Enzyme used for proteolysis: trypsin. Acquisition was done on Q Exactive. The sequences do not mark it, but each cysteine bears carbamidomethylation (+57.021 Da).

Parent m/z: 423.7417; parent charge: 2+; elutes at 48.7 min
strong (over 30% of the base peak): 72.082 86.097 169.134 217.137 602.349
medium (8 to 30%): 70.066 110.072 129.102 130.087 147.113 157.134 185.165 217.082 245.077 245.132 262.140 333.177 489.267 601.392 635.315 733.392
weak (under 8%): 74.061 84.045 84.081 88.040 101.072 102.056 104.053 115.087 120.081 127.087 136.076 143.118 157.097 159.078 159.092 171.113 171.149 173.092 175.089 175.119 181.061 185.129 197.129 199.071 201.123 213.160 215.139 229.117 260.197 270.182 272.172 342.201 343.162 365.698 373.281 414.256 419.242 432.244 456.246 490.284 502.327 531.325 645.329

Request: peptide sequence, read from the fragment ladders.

Precursor (2+) at m/z 423.7417: neutral mass 845.469 Da.

y ladder from the C-terminus, baseline water + proton = 19.018:
y1 147.113: +128.095 = K
y2 262.140: +115.027 = D
y3 333.177: +71.037 = A
y4 432.244: +99.067 = V
y5 489.267: +57.023 = G
y6 602.349: +113.082 = L/I
y7 733.392: +131.043 = M
Last y ion to whole peptide (MH+): 113.08 = L/I

Match: LMLGVADK, calculated mass 845.468 Da. The mass differences alone cannot distinguish L from I.

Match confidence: confident, 99%
Explained peaks: 147.113 y1+ | 262.140 y2+ | 333.177 y3+ | 432.244 y4+ | 489.267 y5+ | 602.349 y6+ | 733.392 y7+ | 245.132 b2+ | 129.102 y1-H2O+ | 130.087 y1-NH3+ | 217.137 a2+ | 143.118 int. LG-CO | 157.097 int. GV | 171.113 int. LG | 270.182 int. LGV | 343.162 int. GVAD | 72.082 imm. V | 84.081 imm. K-NH3 | 86.097 imm. L/I | 88.040 imm. D | 104.053 imm. M